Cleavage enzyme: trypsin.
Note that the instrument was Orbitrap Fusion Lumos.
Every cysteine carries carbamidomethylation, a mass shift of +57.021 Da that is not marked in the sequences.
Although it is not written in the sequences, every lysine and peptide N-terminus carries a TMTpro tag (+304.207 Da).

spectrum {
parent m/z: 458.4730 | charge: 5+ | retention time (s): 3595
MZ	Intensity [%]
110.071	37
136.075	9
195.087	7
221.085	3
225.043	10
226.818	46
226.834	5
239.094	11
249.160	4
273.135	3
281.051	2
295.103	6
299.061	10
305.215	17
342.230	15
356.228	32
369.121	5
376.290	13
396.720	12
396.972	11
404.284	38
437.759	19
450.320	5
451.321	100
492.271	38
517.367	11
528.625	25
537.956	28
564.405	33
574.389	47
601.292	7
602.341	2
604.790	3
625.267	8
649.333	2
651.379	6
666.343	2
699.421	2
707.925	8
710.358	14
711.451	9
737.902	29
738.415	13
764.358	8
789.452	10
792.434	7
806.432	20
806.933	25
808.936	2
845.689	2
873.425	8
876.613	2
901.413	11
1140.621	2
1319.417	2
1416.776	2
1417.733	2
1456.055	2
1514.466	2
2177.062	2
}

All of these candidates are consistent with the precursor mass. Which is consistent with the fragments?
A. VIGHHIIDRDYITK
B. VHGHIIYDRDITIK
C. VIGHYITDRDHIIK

Choice C, VIGHYITDRDHIIK. Per candidate, the matched b and y ions number 7 for A, 3 for B and 16 for C.

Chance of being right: 0.99
Peak annotations: 451.321 (y1) | 564.405 (y2) | 651.379 (y8^2) | 707.925 (y9^2) | 789.452 (y10^2) | 404.284 (b1) | 517.367 (b2) | 574.389 (b3) | 711.451 (b4) | 356.228 (b4^2) | 437.759 (b5^2) | 602.341 (b8^2) | 737.902 (b10^2) | 492.271 (b10^3) | 806.432 (b11^2) | 537.956 (b11^3) | 376.290 (a1) | 195.087 (internal GH) | 110.071 (imm. H) | 136.075 (imm. Y) | 305.215 (whole tag) | 806.933 (b11^2 iso1)